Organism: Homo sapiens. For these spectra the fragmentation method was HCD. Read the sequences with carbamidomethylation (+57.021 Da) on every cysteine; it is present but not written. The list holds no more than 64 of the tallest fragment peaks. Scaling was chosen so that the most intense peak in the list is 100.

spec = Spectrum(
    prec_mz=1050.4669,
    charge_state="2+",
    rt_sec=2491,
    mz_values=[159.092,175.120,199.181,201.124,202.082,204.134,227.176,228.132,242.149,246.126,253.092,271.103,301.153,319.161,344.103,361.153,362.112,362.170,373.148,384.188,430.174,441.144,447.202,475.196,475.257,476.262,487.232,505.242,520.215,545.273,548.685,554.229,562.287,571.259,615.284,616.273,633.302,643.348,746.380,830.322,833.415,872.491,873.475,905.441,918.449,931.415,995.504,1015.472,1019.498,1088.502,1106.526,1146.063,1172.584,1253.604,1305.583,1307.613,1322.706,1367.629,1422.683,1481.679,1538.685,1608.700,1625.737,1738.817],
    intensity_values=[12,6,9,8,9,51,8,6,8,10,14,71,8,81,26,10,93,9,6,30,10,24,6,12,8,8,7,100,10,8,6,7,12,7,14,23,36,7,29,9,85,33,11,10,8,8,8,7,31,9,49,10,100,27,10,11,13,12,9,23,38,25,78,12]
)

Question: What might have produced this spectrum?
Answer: NSCISGNNFSWSLQWN[Deamidated]GK, secure, 99%

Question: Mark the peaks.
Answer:
mz,ion
159.092,Imm-W
201.124,internal-IS
202.082,b(2)
204.134,y(2)
242.149,internal-LQ
301.153,y(3)-H2O
319.161,y(3)
344.103,b(3)-H2O
361.153,internal-SCI
362.112,b(3)
373.148,internal-SGNN
430.174,internal-QWN[Deamidated]
447.202,a(4)
475.196,b(4)
487.232,y(4)-H2O
505.242,y(4)
616.273,y(5)-NH3
633.302,y(5)
746.380,y(6)
833.415,y(7)
1019.498,y(8)
1088.502,y(9)-H2O
1106.526,y(9)
1253.604,y(10)
1367.629,y(11)
1481.679,y(12)
1538.685,y(13)
1608.700,y(14)-NH3
1625.737,y(14)
1738.817,y(15)

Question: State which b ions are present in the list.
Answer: b2, b3 and b4.